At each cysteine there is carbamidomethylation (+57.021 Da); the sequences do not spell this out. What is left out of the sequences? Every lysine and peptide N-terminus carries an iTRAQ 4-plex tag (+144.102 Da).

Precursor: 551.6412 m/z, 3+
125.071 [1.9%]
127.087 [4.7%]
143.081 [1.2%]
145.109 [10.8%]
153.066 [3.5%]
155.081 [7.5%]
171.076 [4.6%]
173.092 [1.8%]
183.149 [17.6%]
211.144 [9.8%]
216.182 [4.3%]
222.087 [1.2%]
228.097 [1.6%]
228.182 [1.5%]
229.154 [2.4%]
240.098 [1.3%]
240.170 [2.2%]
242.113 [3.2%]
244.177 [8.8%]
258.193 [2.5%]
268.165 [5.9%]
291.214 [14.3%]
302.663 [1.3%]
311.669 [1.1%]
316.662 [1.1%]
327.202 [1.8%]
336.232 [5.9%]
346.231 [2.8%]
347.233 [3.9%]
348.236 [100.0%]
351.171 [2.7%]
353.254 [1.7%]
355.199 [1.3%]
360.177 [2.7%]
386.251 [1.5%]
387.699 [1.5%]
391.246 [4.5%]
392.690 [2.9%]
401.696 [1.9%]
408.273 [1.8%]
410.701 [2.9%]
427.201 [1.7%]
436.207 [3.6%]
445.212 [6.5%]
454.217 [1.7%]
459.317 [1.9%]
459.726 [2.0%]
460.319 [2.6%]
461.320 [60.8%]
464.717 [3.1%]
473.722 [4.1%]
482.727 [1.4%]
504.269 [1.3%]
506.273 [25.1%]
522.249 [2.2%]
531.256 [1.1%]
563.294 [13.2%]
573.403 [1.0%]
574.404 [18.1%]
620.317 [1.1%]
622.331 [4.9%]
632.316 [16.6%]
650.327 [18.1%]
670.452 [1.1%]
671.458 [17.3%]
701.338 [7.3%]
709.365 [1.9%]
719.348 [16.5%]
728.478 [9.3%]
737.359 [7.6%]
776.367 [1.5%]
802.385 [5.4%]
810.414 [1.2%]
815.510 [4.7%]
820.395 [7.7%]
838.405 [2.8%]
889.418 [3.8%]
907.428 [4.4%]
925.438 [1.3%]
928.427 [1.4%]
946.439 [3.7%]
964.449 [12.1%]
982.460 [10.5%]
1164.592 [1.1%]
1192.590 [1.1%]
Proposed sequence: VFDGSSTSGPLLGK
Est. probability: 0.99
Elemental formula: C68[13C]6H121N17[15N]2O23
Matched intensity: 79%
Backbone bonds with an ion: 13 of 13
Protein: CUB and zona pellucida-like domain-containing protein 1 (Cuzd1, P70412)
Location: 92-105
Protein's organism: Mus musculus
Fragment matches: {"291.21": "y1", "348.24": "y2", "461.32": "y3", "574.40": "y4", "671.46": "y5", "336.23": "y5(2+)", "728.48": "y6", "815.51": "y7", "244.18": "b1", "391.25": "b2", "506.27": "b3", "563.29": "b4", "650.33": "b5", "737.36": "b6", "838.41": "b7", "925.44": "b8", "982.46": "b9", "1192.59": "b11", "632.32": "b5-H2O", "719.35": "b6-H2O", "820.40": "b7-H2O", "907.43": "b8-H2O", "964.45": "b9-H2O", "216.18": "a1", "622.33": "a5", "709.37": "a6", "810.41": "a7", "127.09": "int(GP-CO)", "155.08": "int(GP)", "183.15": "int(PL-CO)", "211.14": "int(PL)", "242.11": "int(SGP)", "268.17": "int(GPL)", "355.20": "int(SGPL)", "145.11": "intact tag"}

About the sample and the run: Sample: Mus musculus. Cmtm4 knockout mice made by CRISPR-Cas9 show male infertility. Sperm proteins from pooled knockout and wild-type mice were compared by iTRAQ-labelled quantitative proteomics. Conditions of this sample: material: sperm; itraq mix: Cmtm4 knockout and wild type. Proteins were proteolysed with trypsin. For these measurements the instrument was Q Exactive.